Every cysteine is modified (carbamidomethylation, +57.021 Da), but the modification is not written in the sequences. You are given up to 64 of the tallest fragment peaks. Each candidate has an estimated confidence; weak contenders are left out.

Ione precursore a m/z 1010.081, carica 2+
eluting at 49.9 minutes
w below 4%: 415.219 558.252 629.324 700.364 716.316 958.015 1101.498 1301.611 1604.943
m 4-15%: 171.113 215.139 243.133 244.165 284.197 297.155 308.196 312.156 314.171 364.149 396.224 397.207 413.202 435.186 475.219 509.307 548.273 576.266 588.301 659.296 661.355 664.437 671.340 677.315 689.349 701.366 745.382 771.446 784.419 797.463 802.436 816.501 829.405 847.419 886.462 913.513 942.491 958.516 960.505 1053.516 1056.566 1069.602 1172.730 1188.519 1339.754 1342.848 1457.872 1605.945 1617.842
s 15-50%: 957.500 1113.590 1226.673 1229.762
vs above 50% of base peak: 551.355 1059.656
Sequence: LEATFDLGIPQAVLPPLPK (very strong)
Calculated mass: 2018.1452 Da
Protein: Muscleblind-like protein 1 (MBNL1, Q9NR56)
Position in protein: 281-299
Measured neutral mass: 2018.147 Da
Order not shown by the fragments: L1-E2, P10-V13, P15-L17, P18-K19
Assignments: 244.165 -> y2+, 551.355 -> y5+, 664.437 -> y6+, 1059.656 -> y10+, 1172.730 -> y11+, 1229.762 -> y12+, 1342.848 -> y13+, 1457.872 -> y14+, 1604.943 -> y15+, 243.133 -> b2+, 314.171 -> b3+, 415.219 -> b4+, 677.315 -> b6+, 847.419 -> b8+, 960.505 -> b9+, 397.207 -> b4-H2O+, 659.296 -> b6-H2O+, 829.405 -> b8-H2O+, 942.491 -> b9-H2O+, 215.139 -> a2+, 171.113 -> int. LG, 284.197 -> int. LGI, 297.155 -> int. PQA, 308.196 -> int. LPP, 364.149 -> int. TFD, 396.224 -> int. GIPQ, 435.186 -> int. ATFD, 509.307 -> int. PQAVL, 1605.945 -> y15+ isotope

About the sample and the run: Species: Homo sapiens. Experimental condition: run type: fraction series; strain: Hep3B; material: cells; health: hepatocellular carcinoma; method: Q Exactive, data-dependent LC-MS/MS; fraction: fraction 16. Which fragmentation method? HCD.